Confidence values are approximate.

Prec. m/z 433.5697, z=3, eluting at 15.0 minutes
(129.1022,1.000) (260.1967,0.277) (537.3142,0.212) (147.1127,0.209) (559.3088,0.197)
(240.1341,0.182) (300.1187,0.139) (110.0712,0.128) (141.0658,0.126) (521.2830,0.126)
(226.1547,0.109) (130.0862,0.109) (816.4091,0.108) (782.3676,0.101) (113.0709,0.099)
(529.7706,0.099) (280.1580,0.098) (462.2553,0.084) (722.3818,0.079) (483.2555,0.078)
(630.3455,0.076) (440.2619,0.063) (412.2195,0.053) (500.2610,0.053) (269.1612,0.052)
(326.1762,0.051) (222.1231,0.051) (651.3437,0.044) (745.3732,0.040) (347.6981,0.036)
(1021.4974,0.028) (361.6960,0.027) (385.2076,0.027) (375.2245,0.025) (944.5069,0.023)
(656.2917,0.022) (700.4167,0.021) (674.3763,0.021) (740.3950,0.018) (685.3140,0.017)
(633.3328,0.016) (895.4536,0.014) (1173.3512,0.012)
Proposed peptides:
1. EKPKADAPSDLK, 0.99
Modified residues: none | Molecular formula: C56H95N15O20 | Theoretical neutral mass: 1297.6878 Da | Precursor error: -0.4 ppm | Matched intensity: 73% | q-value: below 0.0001 | Protein: [F-actin]-monooxygenase MICAL3 (MICAL3, Q7RTP6) | Neutral mass: 1297.687 Da | Order not fixed by the main ion series: E1-K2
Identified fragments:
129.1022: y(1)-H2O
260.1967: y(2)
147.1127: y(1)
559.3088: y(5)
240.1341: b(2)-H2O
300.1187: int PSD
521.2830: y(10)^2
226.1547: int KP
130.0862: y(1)-NH3
816.4091: y(8)
280.1580: y(5)^2
462.2553: y(4)
722.3818: b(7)-H2O
483.2555: int PKADA
630.3455: y(6)
412.2195: int PKAD
326.1762: b(6)-H2O^2
651.3437: b(6)-H2O
745.3732: y(7)
1021.4974: b(10)-H2O
361.6960: b(7)-H2O^2
375.2245: y(3)
944.5069: y(9)
740.3950: b(7)

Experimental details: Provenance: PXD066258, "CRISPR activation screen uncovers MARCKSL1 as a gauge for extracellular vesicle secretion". Sample from Homo sapiens. The peptides result from digestion with trypsin. The technique used to fragment the peptides was HCD.